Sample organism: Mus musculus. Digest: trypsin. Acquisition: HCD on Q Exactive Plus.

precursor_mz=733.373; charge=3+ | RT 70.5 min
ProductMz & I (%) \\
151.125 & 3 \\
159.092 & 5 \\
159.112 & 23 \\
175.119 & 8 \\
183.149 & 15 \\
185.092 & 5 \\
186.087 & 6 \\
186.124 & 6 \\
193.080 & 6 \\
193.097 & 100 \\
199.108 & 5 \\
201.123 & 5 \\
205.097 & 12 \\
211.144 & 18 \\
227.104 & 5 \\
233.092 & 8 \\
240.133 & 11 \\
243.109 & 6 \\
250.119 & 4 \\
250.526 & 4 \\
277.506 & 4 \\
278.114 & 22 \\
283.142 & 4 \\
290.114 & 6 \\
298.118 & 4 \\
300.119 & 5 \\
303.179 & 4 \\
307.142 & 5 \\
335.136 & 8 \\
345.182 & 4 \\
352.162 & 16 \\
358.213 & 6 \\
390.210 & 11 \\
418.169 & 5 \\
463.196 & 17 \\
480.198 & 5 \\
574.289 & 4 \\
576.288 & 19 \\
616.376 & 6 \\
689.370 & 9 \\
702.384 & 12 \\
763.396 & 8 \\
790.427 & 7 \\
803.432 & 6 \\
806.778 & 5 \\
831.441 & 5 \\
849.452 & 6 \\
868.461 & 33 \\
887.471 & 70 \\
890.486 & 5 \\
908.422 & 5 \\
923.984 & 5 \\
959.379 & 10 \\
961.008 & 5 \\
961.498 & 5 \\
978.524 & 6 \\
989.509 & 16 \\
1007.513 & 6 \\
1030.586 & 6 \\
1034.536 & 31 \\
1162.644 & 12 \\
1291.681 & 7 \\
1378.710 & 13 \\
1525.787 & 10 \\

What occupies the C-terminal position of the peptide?
That is arginine (R).

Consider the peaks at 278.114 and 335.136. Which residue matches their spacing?
Measured gap 57.022 versus residue mass 57.021: a match to glycine (G).

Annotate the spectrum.
y1 175.119
y3 303.179
y4 390.210
y5 576.288
y6 689.370
y7 790.427
y8 887.471
y9 1034.536
y10 1162.644
y11 1291.681
y12 1378.710
y13 1525.787
y13 2+ 763.396
y15 2+ 868.461
y17 2+ 961.008
y18 2+ 989.509
b2 278.114
b3 335.136
b4 463.196
y16-NH3 2+ 923.984
a1 193.097
a2 250.119
a3 307.142
internal-PL-CO 183.149
internal-GQ 186.087
internal-PT 199.108
internal-PL 211.144
internal-GGQ 243.109
internal-GQP 283.142
internal-PLF 358.213
internal-PLFSE 574.289
internal-PLFSEK 702.384
Imm-W 159.092

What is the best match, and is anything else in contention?
(cam)-YGGQPLFSEKFPTLWSGAR
Match probability: 0.85

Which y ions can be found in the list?
y1, y3, y4, y5, y6, y7, y8, y9, y10, y11, y12, y13, y15, y17 and y18.

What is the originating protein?
Heterogeneous nuclear ribonucleoprotein U-like protein 2 (Hnrnpul2, Q00PI9), residues 262 to 280.

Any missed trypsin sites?
The peptide has 1, after K10.